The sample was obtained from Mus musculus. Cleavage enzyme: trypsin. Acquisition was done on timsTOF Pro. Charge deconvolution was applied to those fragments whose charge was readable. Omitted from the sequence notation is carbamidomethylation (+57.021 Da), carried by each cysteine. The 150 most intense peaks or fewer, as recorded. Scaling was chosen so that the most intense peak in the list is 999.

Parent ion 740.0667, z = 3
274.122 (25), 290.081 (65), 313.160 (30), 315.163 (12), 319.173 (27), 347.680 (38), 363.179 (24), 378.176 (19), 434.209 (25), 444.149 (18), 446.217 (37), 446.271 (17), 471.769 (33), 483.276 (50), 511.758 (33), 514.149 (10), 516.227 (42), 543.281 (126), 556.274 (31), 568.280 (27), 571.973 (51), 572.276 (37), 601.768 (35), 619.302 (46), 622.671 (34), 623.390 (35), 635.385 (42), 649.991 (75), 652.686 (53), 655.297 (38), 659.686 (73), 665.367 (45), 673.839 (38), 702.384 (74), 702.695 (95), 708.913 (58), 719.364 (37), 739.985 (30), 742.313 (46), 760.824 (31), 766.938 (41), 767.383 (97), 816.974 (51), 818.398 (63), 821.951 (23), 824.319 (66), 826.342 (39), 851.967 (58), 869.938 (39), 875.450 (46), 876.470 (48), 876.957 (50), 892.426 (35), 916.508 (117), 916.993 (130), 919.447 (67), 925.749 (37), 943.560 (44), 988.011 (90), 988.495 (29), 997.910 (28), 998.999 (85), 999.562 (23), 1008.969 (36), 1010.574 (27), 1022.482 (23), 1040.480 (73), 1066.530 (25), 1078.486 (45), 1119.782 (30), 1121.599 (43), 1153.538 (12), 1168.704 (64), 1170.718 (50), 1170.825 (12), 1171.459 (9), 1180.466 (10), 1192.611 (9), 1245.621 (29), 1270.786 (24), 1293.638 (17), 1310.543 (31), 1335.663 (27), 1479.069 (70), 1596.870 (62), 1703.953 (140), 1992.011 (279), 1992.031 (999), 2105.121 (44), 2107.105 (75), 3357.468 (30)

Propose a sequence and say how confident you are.
LICEATNFTPKPITVSWLK
Estimated confidence: 99%
Other possibilities: none

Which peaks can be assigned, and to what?
446.271 [y3], 635.385 [y11(2+)], 708.913 [y12(2+)], 851.967 [y15(2+)], 916.508 [y16(2+)], 943.560 [y8], 988.011 [y17-NH3(2+)], 1168.704 [y10], 1992.031 [y17], 2105.121 [y18]

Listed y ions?
y3, y8, y10, y11, y12, y15, y16, y17 and y18.

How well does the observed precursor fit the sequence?
By calculation the m/z is 740.0695, which means an error of -3.8 ppm.